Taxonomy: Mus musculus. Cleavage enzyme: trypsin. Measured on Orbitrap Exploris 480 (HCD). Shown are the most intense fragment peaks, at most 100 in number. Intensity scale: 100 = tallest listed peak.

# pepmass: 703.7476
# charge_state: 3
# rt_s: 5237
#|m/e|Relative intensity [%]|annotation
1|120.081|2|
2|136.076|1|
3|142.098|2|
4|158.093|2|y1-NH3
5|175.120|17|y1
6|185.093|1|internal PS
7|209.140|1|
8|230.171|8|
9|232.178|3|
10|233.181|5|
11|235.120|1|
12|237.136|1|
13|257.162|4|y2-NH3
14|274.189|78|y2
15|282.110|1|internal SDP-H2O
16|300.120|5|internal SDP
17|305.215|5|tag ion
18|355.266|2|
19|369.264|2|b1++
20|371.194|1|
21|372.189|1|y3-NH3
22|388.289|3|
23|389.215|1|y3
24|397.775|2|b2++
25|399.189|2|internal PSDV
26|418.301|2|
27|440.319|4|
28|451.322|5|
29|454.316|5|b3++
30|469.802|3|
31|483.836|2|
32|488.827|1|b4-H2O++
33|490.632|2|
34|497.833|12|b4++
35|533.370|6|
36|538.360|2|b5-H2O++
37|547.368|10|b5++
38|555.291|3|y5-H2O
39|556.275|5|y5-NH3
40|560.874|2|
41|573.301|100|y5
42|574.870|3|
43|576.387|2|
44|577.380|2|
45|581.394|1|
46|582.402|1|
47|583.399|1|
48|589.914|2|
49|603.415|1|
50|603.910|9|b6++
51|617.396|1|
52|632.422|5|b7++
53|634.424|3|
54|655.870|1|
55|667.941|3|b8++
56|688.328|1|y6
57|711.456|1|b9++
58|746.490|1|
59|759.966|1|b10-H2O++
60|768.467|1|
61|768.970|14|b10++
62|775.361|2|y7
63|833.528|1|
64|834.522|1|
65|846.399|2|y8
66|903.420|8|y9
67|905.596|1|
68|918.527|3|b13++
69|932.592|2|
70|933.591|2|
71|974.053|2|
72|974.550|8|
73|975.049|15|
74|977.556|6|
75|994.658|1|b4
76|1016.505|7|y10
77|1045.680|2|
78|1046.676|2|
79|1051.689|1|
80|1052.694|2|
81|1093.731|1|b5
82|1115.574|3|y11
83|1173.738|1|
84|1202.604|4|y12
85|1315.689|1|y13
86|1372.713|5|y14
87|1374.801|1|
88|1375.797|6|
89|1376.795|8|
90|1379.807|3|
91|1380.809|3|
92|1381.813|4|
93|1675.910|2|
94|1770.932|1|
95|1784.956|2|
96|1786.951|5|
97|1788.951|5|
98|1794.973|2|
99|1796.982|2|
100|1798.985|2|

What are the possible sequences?
(tmtpro)-K(tmtpro)GLSVLGASDPSDVR
Confidence: 99%
Alternatives: none close

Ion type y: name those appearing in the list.
y1, y2, y3, y5, y6, y7, y8, y9, y10, y11, y12, y13 and y14.

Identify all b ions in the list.
b1, b2, b3, b4, b5, b6, b7, b8, b9, b10 and b13.

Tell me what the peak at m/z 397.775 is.
The peak at m/z 397.775 is assigned to b2++, which represents the first 2 residues (KG), charge 2+.

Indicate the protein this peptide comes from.
Pleckstrin homology domain containing, family A member 5 (Plekha5, E9Q6H8), residues 1087 to 1101.